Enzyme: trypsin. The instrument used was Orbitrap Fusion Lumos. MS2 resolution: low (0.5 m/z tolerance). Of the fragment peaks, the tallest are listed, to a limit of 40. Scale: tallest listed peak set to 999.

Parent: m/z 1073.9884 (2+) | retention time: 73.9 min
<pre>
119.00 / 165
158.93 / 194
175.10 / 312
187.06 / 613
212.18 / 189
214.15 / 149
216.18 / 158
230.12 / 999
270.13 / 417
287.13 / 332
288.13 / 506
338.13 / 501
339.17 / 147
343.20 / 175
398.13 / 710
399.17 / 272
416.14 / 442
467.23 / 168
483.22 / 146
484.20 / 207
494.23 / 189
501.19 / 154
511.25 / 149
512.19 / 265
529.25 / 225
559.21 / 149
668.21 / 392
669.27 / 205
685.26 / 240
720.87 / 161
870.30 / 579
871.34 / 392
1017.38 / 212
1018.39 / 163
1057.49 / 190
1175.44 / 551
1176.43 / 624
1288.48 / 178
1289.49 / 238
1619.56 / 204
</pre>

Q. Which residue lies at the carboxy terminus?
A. R, arginine.

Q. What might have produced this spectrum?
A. GETQINTDLTGFGQW[+31.9898]EYR 0.90

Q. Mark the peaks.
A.
y1	175.10
y2	338.13
y3	467.23
y4	685.26
y6	870.30
y7	1017.38
y9	1175.44
y10	1288.48
b2	187.06
b3	288.13
b4	416.14
b5	529.25
y4-17	668.21
y8-17	1057.49
b3-18	270.13
b4-18	398.13
b5-18	511.25
b5-17	512.19
a2	158.93
a5	501.19
y4-17 isotope	669.27
y6 isotope	871.34
y7 isotope	1018.39

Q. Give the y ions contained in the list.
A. y1, y2, y3, y4, y6, y7, y9 and y10.

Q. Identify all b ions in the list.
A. b2, b3, b4 and b5.

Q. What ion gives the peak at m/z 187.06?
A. You are looking at b2 at m/z 187.06, which corresponds to the first 2 residues (GE), charge 1+.

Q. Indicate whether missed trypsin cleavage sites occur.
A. No, none.